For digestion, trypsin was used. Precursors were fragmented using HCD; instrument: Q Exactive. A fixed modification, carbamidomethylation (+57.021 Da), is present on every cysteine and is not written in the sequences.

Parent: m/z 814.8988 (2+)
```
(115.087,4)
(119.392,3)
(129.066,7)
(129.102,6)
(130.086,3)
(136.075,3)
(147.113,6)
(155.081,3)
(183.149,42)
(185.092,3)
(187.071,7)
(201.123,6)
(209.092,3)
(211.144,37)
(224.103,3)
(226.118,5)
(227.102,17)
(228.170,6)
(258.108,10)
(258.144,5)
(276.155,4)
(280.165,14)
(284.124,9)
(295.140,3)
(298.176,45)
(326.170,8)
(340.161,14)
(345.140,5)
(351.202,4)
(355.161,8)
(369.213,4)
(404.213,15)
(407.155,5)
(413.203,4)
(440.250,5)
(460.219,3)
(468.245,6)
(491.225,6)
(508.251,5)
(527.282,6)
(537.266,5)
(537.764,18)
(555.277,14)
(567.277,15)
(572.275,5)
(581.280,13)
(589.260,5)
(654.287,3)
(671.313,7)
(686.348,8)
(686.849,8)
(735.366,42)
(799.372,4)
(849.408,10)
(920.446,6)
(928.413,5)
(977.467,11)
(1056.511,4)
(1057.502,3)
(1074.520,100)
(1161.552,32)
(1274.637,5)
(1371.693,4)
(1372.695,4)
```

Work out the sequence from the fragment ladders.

The neutral mass is 1627.783 Da for the 2+ precursor at m/z 814.8988.

y fragments, read from the C-terminus, starting with one water and one proton (19.018):
y1 147.113: +128.095 = K
y2 276.155: +129.042 = E
y 404.213: +128.058 = a mass that would fit Q, or A + G
y 567.277: +163.064 = Y
y 735.366: +168.089 = a mass that would fit A + P
y 849.408: +114.042 = N
y 920.446: +71.038 = A
y 977.467: +57.021 = G
y 1074.520: +97.053 = P
y 1161.552: +87.032 = S
y 1274.637: +113.085 = L/I
y 1371.693: +97.056 = P
Taking the last y ion from MH+ leaves 257.10 = a mass that would fit A + W, or C(+57.02) + P, or E + Q

b fragments, read from the N-terminus, starting with one proton (1.007):
b 129.066: +128.059 = a mass that would fit Q, or A + G
b 258.108: +129.042 = E
b 355.161: +97.053 = P
b 468.245: +113.084 = L/I
b 555.277: +87.032 = S

Sequence with mass gaps: <gap 128.059>EPLSPGAN<gap 168.089>Y<gap 128.058>EK. L is written for L/I.

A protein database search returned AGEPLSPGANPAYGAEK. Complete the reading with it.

- AG: calculated 128.059, observed 128.059
- PA: calculated 168.090, observed 168.089
- GA: calculated 128.059, observed 128.058
Total: 1627.784 Da calculated, 1627.783 Da from the precursor.

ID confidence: near certain, 99%
Labelled peaks: 129.07 [b2], 129.10 [y1-18], 130.09 [y1-17], 136.08 [Imm-Y], 147.11 [y1], 155.08 [int PG], 183.15 [int PL-28], 185.09 [int SP], 187.07 [int GE], 201.12 [int LS], 209.09 [int EP-18], 211.14 [int PL], 226.12 [int PGA], 227.10 [int EP], 258.11 [b3], 258.14 [y2-18], 276.16 [y2], 280.17 [int PLS-18], 284.12 [int GEP], 298.18 [int PLS], 340.16 [int PGAN], 355.16 [b4], 404.21 [y4], 440.25 [a5], 460.22 [int PAYGA], 468.25 [b5], 508.25 [int PGANPA], 527.28 [a6], 537.27 [b6-18], 537.76 [y11^2], 555.28 [b6], 567.28 [y5], 572.28 [y12-18^2], 581.28 [y12^2], 589.26 [int PAYGAE], 686.35 [y14^2], 686.85 [y14^2 iso1], 735.37 [y7], 849.41 [y8], 920.45 [y9], 977.47 [y10], 1056.51 [y11-18], 1057.50 [y11-17], 1074.52 [y11], 1161.55 [y12], 1274.64 [y13], 1371.69 [y14], 1372.70 [y14 iso1]